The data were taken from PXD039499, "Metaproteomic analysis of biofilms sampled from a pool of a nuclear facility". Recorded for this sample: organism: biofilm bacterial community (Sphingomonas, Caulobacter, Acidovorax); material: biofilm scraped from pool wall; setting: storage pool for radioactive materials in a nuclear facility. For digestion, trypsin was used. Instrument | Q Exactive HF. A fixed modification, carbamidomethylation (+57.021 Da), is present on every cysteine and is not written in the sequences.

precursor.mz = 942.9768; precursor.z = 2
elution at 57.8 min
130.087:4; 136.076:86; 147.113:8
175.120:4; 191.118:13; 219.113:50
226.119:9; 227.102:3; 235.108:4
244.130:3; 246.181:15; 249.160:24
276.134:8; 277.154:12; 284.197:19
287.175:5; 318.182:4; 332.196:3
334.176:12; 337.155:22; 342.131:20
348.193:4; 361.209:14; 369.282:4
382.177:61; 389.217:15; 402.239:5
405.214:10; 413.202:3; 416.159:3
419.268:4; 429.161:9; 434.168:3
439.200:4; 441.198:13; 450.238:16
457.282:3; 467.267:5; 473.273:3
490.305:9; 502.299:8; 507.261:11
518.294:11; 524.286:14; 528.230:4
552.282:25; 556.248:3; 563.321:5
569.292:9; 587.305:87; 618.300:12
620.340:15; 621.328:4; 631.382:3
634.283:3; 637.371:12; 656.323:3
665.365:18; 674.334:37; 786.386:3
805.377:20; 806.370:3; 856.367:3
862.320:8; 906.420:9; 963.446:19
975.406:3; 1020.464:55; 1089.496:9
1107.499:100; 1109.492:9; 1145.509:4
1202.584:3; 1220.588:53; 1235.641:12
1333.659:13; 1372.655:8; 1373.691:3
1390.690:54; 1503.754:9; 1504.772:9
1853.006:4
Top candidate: FAYIGLLSGGTMSPEDVK (0.99)
Modified residues: none | Molecular formula: C85H133N19O27S | Matched intensity: 76% | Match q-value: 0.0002 | Order taken from the database: F1-A2, P14-E15
Matched peaks:
  1107.499 y11
  587.305 y5
  136.076 Y immonium
  382.177 b3
  1020.464 y10
  1390.690 y14
  1220.588 y12
  219.113 b2
  674.334 y6
  552.282 b5
  249.160 int YI-CO
  342.131 int PED
  805.377 y7
  963.446 y9
  284.197 int IGL
  665.365 b6
  246.181 y2
  524.286 a5
  361.209 y3
  441.198 int PEDV
  1333.659 y13
  191.118 a2
  637.371 a6
  277.154 int YI
  334.176 int YIG
  405.214 int AYIG
  1089.496 y11-H2O
  429.161 int SPED
  906.420 y8
  569.292 y5-H2O
  147.113 y1
  130.087 y1-NH3
  235.108 int AY
  348.193 int AYI
  227.102 int PE
  656.323 y6-H2O
  1202.584 y12-H2O